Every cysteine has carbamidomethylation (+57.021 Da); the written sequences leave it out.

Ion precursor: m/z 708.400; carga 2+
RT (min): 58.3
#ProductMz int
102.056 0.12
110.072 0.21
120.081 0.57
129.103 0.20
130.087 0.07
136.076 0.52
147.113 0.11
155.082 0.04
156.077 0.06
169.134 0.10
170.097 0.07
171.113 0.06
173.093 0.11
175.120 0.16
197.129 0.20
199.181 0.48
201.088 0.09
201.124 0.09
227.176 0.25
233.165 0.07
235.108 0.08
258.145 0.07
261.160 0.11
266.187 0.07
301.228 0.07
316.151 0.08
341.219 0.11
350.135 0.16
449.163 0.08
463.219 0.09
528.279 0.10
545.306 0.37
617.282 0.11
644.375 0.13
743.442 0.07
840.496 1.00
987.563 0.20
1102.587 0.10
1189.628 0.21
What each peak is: imm F (120.081), internal TA-18 (155.082), internal PV-28 (169.134), internal TA (173.093), y1 (175.120), internal PV (197.129), a2 (199.181), internal LS (201.124), b2 (227.176), internal LSD (316.151), internal SDF (350.135), internal LSDF (463.219), y5-17 (528.279), y5 (545.306), y6 (644.375), y7 (743.442), y8 (840.496), y9 (987.563), y10 (1102.587), y11 (1189.628)
Candidate sequences:
#1 LLSDFPVVPTATR: confident, 99%
Modifications: none; Formula: C65H106N16O19; Theoretical neutral mass: 1414.7820 Da; Backbone bonds with an ion: 8 of 12; Protein match: Sushi, von Willebrand factor type A, EGF and pentraxin domain-containing protein 1 (SVEP1, F6Z058); Neutral mass: 1414.785 Da; Order not shown by the fragments: P9-T12

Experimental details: Organism of origin: Equus caballus. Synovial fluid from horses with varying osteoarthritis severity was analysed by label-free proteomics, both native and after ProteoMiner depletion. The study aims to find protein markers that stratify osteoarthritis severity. The digestion used trypsin. These spectra were measured on Q Exactive.